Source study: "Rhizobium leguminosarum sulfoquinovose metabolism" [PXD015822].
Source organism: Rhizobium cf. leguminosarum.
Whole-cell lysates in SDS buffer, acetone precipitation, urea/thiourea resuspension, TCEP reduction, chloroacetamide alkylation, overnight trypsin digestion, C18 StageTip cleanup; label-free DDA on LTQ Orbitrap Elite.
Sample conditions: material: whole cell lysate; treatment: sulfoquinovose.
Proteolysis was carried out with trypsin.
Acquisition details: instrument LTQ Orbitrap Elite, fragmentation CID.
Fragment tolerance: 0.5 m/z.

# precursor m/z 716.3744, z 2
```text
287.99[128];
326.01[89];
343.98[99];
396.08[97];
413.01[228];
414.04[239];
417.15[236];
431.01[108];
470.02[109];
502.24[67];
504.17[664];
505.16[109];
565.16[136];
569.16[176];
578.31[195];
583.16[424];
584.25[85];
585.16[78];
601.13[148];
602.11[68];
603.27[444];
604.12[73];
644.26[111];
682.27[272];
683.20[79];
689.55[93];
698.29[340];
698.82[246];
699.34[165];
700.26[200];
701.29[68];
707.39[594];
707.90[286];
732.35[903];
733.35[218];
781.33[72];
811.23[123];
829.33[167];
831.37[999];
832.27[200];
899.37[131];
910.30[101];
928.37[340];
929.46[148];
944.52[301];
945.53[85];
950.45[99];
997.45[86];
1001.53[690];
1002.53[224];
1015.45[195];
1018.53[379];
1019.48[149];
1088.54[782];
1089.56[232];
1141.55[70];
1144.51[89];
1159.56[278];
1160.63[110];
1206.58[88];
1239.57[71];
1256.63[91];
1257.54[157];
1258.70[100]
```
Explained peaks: y2 = 287.99; b5-H2O = 326.01; b5 = 343.98; b6-H2O = 413.01; y3 = 417.15; b6 = 431.01; y4 = 504.17; y4 iso1 = 505.16; b8-H2O = 583.16; b8-H2O iso1 = 584.25; b8 = 601.13; b8 iso1 = 602.11; y5 = 603.27; y5 iso1 = 604.12; y13(2+) = 644.26; b9-H2O = 682.27; b9-H2O iso1 = 683.20; b9 = 700.26; b9 iso1 = 701.29; parent-H2O(2+) = 707.39; y6 = 732.35; y6 iso1 = 733.35; b10-H2O = 811.23; b10 = 829.33; y7 = 831.37; y7 iso1 = 832.27; b11-H2O = 910.30; b11 = 928.37; b11 iso1 = 929.46; y8 = 944.52; y8 iso1 = 945.53; b12-H2O = 997.45; y9 = 1001.53; y9 iso1 = 1002.53; b12 = 1015.45; y10 = 1088.54; y10 iso1 = 1089.56; y11-H2O = 1141.55; b13 = 1144.51; y11 = 1159.56; y11 iso1 = 1160.63; b14-H2O = 1239.57; b14 = 1257.54; b14 iso1 = 1258.70
Peptide candidates:
1. GSGAASGLVEVSELR, 0.99
PTMs: none
Chemical formula: C59H102N18O23
Theoretical neutral mass: 1430.7365 Da
Intensity explained: 77%
Cleavages seen: 12 of 14
Measured neutral mass: 1430.734 Da
Order taken from the database: G1-S2, G3-A4